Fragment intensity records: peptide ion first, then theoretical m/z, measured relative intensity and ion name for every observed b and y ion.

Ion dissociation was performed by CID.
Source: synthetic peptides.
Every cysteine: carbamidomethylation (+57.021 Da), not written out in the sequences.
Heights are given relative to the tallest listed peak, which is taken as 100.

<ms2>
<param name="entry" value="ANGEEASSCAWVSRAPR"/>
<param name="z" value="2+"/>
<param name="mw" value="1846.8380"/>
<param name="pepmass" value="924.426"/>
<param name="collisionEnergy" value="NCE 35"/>
<mz_array>272.17 343.21 372.15 471.77 499.31 501.19 551.78 572.23 586.34 595.30 638.81 659.26 674.33 685.41 738.85 746.30 753.33 803.38 831.89 837.37 871.49 888.91 906.33 942.53 977.36 1102.56 1163.44 1189.59 1262.51 1276.62 1347.66 1505.64 1576.68 1673.73</mz_array>
<intensity_array>3 7 1 2 2 1 3 2 6 4 7 2 51 3 44 3 27 4 20 2 18 13 100 4 2 3 3 3 2 2 1 13 12 4</intensity_array>
<ann>"y2" "y3" "b4" "y8++" "y4" "b5" "y9++" "b6" "y5" "y10++" "y11++" "b7" "y12++" "y6" "y13++" "b8" "b14++" "y14++" "y15++" "b16++" "y7" "y16++" "b9" "y8" "b10" "y9" "b11" "y10" "b12" "y11" "y12" "b14" "b15" "b16"</ann>
</ms2>

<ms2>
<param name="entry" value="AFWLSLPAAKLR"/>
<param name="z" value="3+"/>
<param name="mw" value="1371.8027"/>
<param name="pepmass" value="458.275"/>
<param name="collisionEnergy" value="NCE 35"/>
<mz_array>219.11 328.22 384.76 405.19 428.27 484.82 518.28 577.86</mz_array>
<intensity_array>9 2 3 7 23 17 6 100</intensity_array>
<ann>"b2" "y6++" "y7++" "b3" "y8++" "y9++" "b4" "y10++"</ann>
</ms2>

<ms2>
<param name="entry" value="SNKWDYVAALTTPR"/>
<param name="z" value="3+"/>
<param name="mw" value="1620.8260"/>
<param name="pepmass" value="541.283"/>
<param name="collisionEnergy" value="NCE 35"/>
<mz_array>272.17 294.18 329.70 330.18 365.22 373.22 397.68 414.75 447.21 474.27 482.73 496.28 516.26 518.25 574.79 587.35 625.31 631.28 658.39 675.84 729.43 794.35 893.42 964.45 1035.49</mz_array>
<intensity_array>14 5 2 11 8 45 5 2 18 100 33 2 6 38 52 35 67 3 23 6 14 8 15 8 8</intensity_array>
<ann>"y2" "y5++" "y6++" "b3" "y7++" "y3" "b6++" "y8++" "b7++" "y4" "b8++" "y9++" "b4" "b9++" "b10++" "y5" "b11++" "b5" "y6" "b12++" "y7" "b6" "b7" "b8" "b9"</ann>
</ms2>

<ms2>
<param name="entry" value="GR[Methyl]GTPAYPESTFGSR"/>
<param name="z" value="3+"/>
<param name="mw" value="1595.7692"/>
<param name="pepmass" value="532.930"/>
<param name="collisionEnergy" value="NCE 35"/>
<mz_array>262.15 319.17 359.19 407.71 440.71 466.24 472.24 483.27 515.75 522.24 554.30 557.76 566.28 567.29 639.81 654.32 668.32 711.84 717.37 783.36 880.42</mz_array>
<intensity_array>1 5 26 5 100 7 8 1 9 8 6 5 7 4 9 5 4 1 43 2 16</intensity_array>
<ann>"y2" "y3" "b7++" "b8++" "y8++" "y4" "b9++" "b5" "b10++" "y9++" "b6" "y10++" "b11++" "y5" "b12++" "y6" "b13++" "b14++" "b7" "y7" "y8"</ann>
</ms2>

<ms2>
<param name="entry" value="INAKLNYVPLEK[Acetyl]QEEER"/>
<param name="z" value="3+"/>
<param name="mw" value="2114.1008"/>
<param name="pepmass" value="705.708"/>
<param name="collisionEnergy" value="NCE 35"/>
<mz_array>299.17 304.16 409.23 430.71 433.20 458.77 495.23 507.29 562.25 563.83 600.30 628.36 649.83 654.39 690.31 713.41 731.36 777.44 788.39 817.46 841.96 860.41 906.48 908.98 916.53 971.00 989.45 1001.52 1102.54 1126.66 1199.59</mz_array>
<intensity_array>1 2 5 4 8 12 2 2 7 4 100 3 4 2 14 2 2 4 2 24 9 11 12 1 62 6 4 2 1 2 44</intensity_array>
<ann>"b3" "y2" "b7++" "y6++" "y3" "b8++" "y7++" "b9++" "y4" "b10++" "y9++" "b11++" "y10++" "b6" "y5" "b12++" "y11++" "b13++" "y12++" "b7" "b14++" "y6" "b15++" "y14++" "b8" "b16++" "y7" "y16++" "y8" "b10" "y9"</ann>
</ms2>

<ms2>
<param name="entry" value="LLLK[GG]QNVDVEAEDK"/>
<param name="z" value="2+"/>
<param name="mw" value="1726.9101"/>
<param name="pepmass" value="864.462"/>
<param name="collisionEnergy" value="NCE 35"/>
<mz_array>262.14 340.26 391.18 452.72 462.22 509.74 569.33 582.40 591.26 633.86 669.37 690.33 694.84 710.46 733.90 751.38 791.41 805.36 807.92 824.50 904.43 923.57 1018.47 1038.59 1137.66 1146.53 1266.71 1337.74 1388.67 1466.78 1501.75 1581.81</mz_array>
<intensity_array>8 5 7 1 33 1 1 30 36 1 2 40 68 24 5 100 6 60 46 11 20 28 61 20 24 65 20 11 14 13 5 6</intensity_array>
<ann>"y2" "b3" "y3" "y8++" "y4" "y9++" "b9++" "b4" "y5" "b10++" "b11++" "y6" "y11++" "b5" "b12++" "y12++" "b13++" "y7" "y13++" "b6" "y8" "b7" "y9" "b8" "b9" "y10" "b10" "b11" "y11" "b12" "y12" "b13"</ann>
</ms2>

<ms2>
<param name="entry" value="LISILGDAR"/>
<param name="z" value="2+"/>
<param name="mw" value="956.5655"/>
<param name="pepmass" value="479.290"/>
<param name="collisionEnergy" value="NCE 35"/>
<mz_array>227.18 246.16 314.21 361.18 366.21 418.20 422.75 427.29 531.29 540.38 597.40 644.37 712.42 731.40</mz_array>
<intensity_array>35 4 8 7 4 77 1 15 35 29 3 9 2 100</intensity_array>
<ann>"b2" "y2" "b3" "y3" "y7++" "y4" "y8++" "b4" "y5" "b5" "b6" "y6" "b7" "y7"</ann>
</ms2>

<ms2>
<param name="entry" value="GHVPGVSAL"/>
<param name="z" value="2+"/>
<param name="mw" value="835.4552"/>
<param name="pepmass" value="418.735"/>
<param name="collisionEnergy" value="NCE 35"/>
<mz_array>132.10 195.09 203.14 290.17 294.16 353.19 543.31 547.30 634.33 705.37</mz_array>
<intensity_array>13 1 12 17 9 100 8 31 17 52</intensity_array>
<ann>"y1" "b2" "y2" "y3" "b3" "b8++" "y6" "b6" "b7" "b8"</ann>
</ms2>

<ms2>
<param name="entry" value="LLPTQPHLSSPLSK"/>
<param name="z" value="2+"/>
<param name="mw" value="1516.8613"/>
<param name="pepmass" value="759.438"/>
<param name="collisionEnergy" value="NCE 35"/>
<mz_array>444.28 531.31 547.30 553.33 618.35 646.35 702.90 731.43 900.53 965.54 1074.59 1291.70</mz_array>
<intensity_array>1 1 1 2 2 100 2 2 1 18 1 5</intensity_array>
<ann>"y4" "y5" "y10++" "b5" "y6" "y12++" "y13++" "y7" "b8" "y9" "b10" "y12"</ann>
</ms2>

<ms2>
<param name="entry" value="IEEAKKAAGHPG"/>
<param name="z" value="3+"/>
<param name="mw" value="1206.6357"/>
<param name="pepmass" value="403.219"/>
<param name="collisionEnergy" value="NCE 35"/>
<mz_array>173.09 243.13 255.13 319.17 350.21 367.17 372.18 383.22 385.72 418.74 438.21 443.21 483.26 509.25 518.28 547.78 571.31 637.34 699.40</mz_array>
<intensity_array>25 23 2 7 5 3 4 4 8 8 7 2 100 15 99 61 1 2 2</intensity_array>
<ann>"y2" "b2" "y6++" "y7++" "b6++" "y4" "b3" "y8++" "b7++" "y9++" "y5" "b4" "y10++" "y6" "b10++" "y11++" "b5" "y7" "b6"</ann>
</ms2>

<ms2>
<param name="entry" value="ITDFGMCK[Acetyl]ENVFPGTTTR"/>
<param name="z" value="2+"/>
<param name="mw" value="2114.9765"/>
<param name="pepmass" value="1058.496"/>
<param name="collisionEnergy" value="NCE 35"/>
<mz_array>377.21 535.28 632.34 665.30 779.40 820.38 825.33 878.47 893.92 951.43 992.52 995.43 1121.56 1124.48 1238.52 1291.66 1337.59 1451.69 1484.65 1581.71 1582.74 1639.76 1739.78</mz_array>
<intensity_array>3 4 100 1 66 1 2 5 6 3 12 4 8 7 3 5 29 6 35 1 3 3 1</intensity_array>
<ann>"y3" "y5" "y6" "b6" "y7" "y14++" "b7" "y8" "y15++" "y16++" "y9" "b8" "y10" "b9" "b10" "y11" "b11" "y12" "b12" "b13" "y13" "y14" "b15"</ann>
</ms2>